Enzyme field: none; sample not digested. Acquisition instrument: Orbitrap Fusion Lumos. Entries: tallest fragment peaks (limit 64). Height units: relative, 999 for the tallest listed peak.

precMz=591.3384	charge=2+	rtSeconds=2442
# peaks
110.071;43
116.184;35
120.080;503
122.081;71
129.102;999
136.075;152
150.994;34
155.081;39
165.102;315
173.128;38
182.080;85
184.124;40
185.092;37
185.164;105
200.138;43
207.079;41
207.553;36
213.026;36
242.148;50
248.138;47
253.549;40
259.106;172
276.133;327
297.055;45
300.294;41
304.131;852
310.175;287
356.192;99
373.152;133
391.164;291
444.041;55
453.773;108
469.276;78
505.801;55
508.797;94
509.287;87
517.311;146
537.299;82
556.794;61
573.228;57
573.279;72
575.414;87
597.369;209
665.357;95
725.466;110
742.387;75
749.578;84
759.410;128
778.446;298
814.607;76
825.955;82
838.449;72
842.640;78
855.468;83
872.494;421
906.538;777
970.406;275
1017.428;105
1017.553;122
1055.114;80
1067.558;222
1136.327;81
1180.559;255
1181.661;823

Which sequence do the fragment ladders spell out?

The precursor at m/z 591.3384 with charge 2+ has a neutral mass of 1180.662 Da.

y-ion series, C-terminus onward, starting at 19.018 (water plus a proton):
y1 182.080: +163.062 = Y
y2 310.175: +128.095 = K
y4 537.299: +227.124 = possibly A + R, or L/I + N, or Q + V (order not shown)
y5 665.357: +128.058 = Q
y6 778.446: +113.089 = L/I
y7 906.538: +128.092 = K
Last y -> MH+ (whole peptide): 275.13 = possibly F + Q, or K + M(+15.99) (order not shown)

We read the b series from the N-terminus, starting from a proton (1.007):
b2 276.133: +275.126 = possibly F + Q, or K + M(+15.99) (order not shown)
b4 517.311: +241.178 = possibly K + L/I (order not shown)
b6 759.410: +242.099 = possibly N + Q (order not shown)
b7 872.494: +113.084 = L/I
Mass difference, last b ion to MH+ minus H2O: 291.16 = possibly K + Y (order not shown)

Given the precursor mass, the b ion at 759.410 and the y ion at 537.299 break bonds that are 114.03 apart: N

These singly charged ions give only part of the sequence: <275.126>KLQNLKY. Mass does not tell L from I, so L stands for either.

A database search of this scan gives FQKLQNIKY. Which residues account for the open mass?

275.126 = FQ (calculated 275.127)
Total: 1180.660 Da calculated, 1180.662 Da from the precursor.

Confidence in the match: 99%
Ion assignments:
120.080 → F immonium
136.075 → Y immonium
182.080 → y1
248.138 → a2
259.106 → b2-NH3
276.133 → b2
310.175 → y2
356.192 → LQN internal
453.773 → y7(2+)
469.276 → LQNI internal
509.287 → y8-NH3(2+)
517.311 → b4
537.299 → y4
665.357 → y5
742.387 → b6-NH3
759.410 → b6
778.446 → y6
855.468 → b7-NH3
872.494 → b7
906.538 → y7
1181.661 → precursor